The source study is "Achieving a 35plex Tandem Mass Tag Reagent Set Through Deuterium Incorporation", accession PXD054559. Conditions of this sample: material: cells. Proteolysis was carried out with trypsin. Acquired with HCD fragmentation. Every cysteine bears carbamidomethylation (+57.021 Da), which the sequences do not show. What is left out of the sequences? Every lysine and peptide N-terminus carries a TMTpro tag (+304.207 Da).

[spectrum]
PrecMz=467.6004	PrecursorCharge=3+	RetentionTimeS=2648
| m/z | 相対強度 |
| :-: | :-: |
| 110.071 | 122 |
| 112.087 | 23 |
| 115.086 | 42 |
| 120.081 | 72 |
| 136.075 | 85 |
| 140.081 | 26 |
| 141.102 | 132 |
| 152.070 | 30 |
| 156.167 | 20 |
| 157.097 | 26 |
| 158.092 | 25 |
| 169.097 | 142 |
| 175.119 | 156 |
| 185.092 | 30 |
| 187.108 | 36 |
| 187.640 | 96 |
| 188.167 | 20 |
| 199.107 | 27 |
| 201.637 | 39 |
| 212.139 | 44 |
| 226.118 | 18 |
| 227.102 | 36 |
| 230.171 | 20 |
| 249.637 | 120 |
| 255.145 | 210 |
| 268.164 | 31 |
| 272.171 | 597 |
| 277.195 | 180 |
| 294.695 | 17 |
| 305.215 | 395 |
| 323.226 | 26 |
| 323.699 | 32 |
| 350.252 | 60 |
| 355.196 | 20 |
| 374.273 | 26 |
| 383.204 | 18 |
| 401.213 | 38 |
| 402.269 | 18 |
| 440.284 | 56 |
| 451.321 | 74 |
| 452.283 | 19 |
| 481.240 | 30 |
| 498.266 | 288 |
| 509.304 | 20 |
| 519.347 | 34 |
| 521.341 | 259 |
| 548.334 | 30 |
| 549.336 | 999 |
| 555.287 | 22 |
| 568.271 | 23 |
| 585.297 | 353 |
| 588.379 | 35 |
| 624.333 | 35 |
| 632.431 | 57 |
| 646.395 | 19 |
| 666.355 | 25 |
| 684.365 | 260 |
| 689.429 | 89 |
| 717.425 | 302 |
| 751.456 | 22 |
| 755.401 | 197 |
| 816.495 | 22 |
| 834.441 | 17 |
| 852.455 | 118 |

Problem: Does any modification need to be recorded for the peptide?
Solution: No modification to report.

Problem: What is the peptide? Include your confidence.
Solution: PFPAVSPEPR
Estimated confidence: very high, 99%

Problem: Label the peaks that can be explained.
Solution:
imm. R-NH3 112.087
imm. F 120.081
int PA-CO 141.102
int SP-CO 157.097
y1-NH3 158.092
int PA 169.097
y1 175.119
int SP 185.092
int VS 187.108
int PE-CO 199.107
int PE 227.102
y4++ 249.637
y2-NH3 255.145
int PAV 268.164
y2 272.171
tag ion 305.215
int PAVS 355.196
a1 374.273
y3-H2O 383.204
y3 401.213
b1 402.269
y4-NH3 481.240
y4 498.266
a2 521.341
b2 549.336
y5-NH3 568.271
y5 585.297
y6-H2O 666.355
y6 684.365
a4 689.429
b4 717.425
y7 755.401
b5 816.495
y8-H2O 834.441
y8 852.455